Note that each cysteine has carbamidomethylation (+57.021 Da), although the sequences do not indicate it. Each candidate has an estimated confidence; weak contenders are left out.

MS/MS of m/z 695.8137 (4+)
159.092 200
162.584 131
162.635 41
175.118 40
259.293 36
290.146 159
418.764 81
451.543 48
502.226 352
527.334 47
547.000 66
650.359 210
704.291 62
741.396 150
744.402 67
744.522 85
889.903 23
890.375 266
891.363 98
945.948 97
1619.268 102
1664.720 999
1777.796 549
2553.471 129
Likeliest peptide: DRLQEVPHEGPMCDLLWSDPDDR 0.45; or DRIQEVPHEGPMCDLLWSDPDDR 0.45
The I/L forms fit the peaks equally well.
Precursor neutral mass: 2779.226 Da
Fragment matches (top candidate): Imm-W at 159.092, y1 at 175.118, y2 at 290.146, y4 at 502.226, y6 at 704.291, b6 at 741.396, y7 at 890.375, b16^2 at 945.948, b14 at 1664.720, b15 at 1777.796

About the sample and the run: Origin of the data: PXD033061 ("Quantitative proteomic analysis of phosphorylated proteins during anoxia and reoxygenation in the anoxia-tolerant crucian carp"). Sample origin: Carassius carassius. The sample: material: brain; extract: phosphopeptides (TiO2 enrichment). Enzyme used for proteolysis: trypsin. Instrument = Q Exactive.